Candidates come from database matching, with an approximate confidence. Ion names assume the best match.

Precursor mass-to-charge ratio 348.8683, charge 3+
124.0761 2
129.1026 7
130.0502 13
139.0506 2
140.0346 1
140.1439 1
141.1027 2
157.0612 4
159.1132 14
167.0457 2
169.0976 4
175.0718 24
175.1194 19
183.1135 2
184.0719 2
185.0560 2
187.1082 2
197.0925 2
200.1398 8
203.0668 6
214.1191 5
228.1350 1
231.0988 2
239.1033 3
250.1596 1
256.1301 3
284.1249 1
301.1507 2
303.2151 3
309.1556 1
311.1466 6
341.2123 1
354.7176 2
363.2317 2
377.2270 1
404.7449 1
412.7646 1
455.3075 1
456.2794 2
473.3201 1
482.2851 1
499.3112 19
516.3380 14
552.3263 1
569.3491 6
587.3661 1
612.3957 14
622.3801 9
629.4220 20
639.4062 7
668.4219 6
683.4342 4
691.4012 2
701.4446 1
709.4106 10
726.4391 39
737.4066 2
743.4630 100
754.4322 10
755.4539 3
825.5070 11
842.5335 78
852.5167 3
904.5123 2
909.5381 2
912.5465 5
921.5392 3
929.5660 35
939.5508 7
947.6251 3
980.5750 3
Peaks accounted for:
m/z 175.1194: y1 +R
m/z 303.2151: y2 +K
m/z 516.3380: y4 +GR
m/z 629.4220: y5 +I
m/z 743.4630: y6 +N
m/z 842.5335: y7 +V
m/z 929.5660: y8 +S
m/z 203.0668: b2 +DS
m/z 499.3112: y4-NH3
m/z 250.1596: y4-NH3++
m/z 612.3957: y5-NH3
m/z 726.4391: y6-NH3
m/z 825.5070: y7-NH3
m/z 912.5465: y8-NH3
m/z 456.2794: y8-H2O++
m/z 185.0560: b2-H2O
m/z 284.1249: b3-H2O
m/z 175.0718: a2
m/z 159.1132: internal SV-CO
m/z 169.0976: internal SV-H2O
m/z 187.1082: internal SV
m/z 200.1398: internal NI-CO
m/z 214.1191: internal VN
m/z 228.1350: internal NI
m/z 301.1507: internal SVN
m/z 455.3075: internal IGRK
Putative peptide: DSVNIGRKR
Estimated probability: 99%
Other contenders: -
PTMs: none
Formula: C42H77N17O14
Calculated monoisotopic mass: 1043.5836 Da
Intensity explained: 74%
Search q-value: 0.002
Neutral mass: 1043.583 Da
Order not shown by the fragments: G6-R7

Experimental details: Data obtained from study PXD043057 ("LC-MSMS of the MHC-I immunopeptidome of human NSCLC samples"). The specimen is from Homo sapiens. Which protease was used? None; the peptides were measured undigested. The instrument in this experiment was orbitrap.